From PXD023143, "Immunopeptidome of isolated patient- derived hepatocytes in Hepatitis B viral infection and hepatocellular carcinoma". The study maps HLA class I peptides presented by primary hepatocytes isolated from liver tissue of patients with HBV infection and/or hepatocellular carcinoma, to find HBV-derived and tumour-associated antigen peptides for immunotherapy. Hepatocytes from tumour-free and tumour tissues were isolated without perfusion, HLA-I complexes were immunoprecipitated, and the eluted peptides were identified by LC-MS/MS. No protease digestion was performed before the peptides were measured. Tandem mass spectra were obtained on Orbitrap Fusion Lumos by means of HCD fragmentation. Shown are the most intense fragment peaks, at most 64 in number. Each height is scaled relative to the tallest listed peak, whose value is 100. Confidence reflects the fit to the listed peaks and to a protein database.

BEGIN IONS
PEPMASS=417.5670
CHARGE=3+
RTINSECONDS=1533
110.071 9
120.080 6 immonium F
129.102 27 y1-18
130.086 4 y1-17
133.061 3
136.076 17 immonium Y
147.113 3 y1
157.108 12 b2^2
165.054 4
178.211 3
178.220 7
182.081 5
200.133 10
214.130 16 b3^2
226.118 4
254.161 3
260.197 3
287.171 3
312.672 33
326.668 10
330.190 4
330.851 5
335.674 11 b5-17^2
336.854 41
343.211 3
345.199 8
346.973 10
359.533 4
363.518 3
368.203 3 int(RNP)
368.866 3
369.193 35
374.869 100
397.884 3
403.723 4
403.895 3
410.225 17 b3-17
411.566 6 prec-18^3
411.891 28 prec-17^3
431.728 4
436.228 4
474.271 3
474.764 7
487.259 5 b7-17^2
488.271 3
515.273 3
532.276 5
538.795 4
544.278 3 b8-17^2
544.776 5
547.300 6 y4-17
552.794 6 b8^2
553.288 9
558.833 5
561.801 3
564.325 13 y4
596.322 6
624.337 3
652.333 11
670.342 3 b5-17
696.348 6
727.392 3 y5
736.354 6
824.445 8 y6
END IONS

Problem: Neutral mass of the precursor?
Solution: The expression (m/z − 1.00728) × 3 evaluates to 1249.679 Da.

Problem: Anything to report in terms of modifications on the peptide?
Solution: No modification to report.

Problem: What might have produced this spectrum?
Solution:
  RRNPYFRNK	99%